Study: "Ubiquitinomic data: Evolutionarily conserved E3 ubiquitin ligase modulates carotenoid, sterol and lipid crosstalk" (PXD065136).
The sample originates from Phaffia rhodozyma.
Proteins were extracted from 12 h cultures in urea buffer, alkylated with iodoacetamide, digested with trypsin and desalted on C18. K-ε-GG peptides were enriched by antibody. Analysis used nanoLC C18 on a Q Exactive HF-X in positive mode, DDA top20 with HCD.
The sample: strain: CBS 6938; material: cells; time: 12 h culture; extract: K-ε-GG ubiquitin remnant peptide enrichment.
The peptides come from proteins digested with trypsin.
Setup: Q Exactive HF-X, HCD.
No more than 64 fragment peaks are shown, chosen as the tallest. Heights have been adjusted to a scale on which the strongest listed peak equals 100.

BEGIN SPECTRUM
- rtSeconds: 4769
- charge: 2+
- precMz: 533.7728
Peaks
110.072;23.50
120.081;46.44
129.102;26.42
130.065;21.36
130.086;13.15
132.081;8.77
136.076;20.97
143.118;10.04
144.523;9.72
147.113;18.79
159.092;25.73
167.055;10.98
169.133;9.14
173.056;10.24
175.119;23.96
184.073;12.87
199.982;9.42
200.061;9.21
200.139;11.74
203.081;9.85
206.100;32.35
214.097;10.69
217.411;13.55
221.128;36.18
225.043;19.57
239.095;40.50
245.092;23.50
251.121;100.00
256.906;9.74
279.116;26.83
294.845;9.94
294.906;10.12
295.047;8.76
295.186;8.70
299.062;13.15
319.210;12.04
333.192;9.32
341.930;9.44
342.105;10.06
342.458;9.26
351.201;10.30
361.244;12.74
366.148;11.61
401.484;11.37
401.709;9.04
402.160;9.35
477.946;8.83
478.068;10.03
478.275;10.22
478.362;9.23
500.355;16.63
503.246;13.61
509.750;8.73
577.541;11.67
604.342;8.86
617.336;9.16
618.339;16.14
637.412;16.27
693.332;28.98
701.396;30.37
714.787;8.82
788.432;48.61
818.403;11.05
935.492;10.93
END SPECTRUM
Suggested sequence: MFSPGWTIK
Confidence: firm
Modifications: none | Calculated mass: 1065.5317 Da | Mass error: -0.6 ppm | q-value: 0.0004 | Protein: Uncharacterized protein (A0A0F7SKE2) | Position in protein: 97-105 | Neutral mass: 1065.531 Da
Assignments:
120.081  imm. F
129.102  y1-H2O
130.086  y1-NH3
147.113  y1
159.092  imm. W
251.121  a2
279.116  b2
351.201  y6 2+
361.244  y3
366.148  b3
604.342  y5
701.396  y6
788.432  y7
935.492  y8